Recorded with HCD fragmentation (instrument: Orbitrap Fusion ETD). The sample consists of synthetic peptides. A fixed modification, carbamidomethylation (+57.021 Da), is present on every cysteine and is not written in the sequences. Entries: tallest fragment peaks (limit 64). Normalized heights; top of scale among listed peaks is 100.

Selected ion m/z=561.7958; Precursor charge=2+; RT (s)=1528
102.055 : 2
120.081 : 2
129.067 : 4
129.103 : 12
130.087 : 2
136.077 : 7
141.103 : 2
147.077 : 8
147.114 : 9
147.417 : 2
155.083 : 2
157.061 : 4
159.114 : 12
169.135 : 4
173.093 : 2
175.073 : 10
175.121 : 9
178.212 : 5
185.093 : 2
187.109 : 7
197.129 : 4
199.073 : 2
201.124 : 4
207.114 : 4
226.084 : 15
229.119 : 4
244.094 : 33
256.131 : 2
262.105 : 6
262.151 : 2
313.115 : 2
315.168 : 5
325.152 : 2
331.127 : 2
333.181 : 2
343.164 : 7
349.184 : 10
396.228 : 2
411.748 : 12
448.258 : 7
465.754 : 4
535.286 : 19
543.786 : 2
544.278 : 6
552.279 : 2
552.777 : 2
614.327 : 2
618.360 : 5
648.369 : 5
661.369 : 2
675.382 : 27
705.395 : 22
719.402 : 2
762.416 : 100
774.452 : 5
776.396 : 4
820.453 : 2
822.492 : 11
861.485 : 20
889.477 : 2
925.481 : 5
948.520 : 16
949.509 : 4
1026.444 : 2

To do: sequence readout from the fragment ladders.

The 2+ precursor ion, m/z 561.7958, has neutral mass 1121.577 Da.

y series (read from the C-terminus; start 19.018, water plus a proton):
y1 175.121: +156.103 = R
y2 262.151: +87.030 = S
y3 349.184: +87.033 = S
y4 448.258: +99.074 = V
y5 535.286: +87.028 = S
y6 648.369: +113.083 = L/I
y7 705.395: +57.026 = G
y8 762.416: +57.021 = G
y9 861.485: +99.069 = V
y10 948.520: +87.035 = S
Spacing between the final y ion and MH+: 174.06 = perhaps S + S

b ladder from the N-terminus, baseline proton = 1.007:
b2 175.073: +174.066 = perhaps S + S
b3 262.105: +87.032 = S

Together the steps give {174.066}SVGGLSVSSR, with each open stretch written as its mass. Mass does not tell L from I, so L stands for either.

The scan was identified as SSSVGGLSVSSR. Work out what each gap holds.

SS weighs 174.064, for the gap of 174.066.
The whole peptide comes to 1121.568 Da, against 1121.577 measured.

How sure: 99%
Annotation:
m/z 175.121: y1
m/z 262.151: y2
m/z 349.184: y3
m/z 448.258: y4
m/z 535.286: y5
m/z 648.369: y6
m/z 705.395: y7
m/z 762.416: y8
m/z 861.485: y9
m/z 948.520: y10
m/z 175.073: b2
m/z 262.105: b3
m/z 465.754: y10-H2O 2+
m/z 157.061: b2-H2O
m/z 244.094: b3-H2O
m/z 343.164: b4-H2O
m/z 147.077: a2
m/z 159.114: int(SV-CO)
m/z 187.109: int(SV)
m/z 201.124: int(LS)
m/z 315.168: int(GGLS)
m/z 949.509: y10 isotope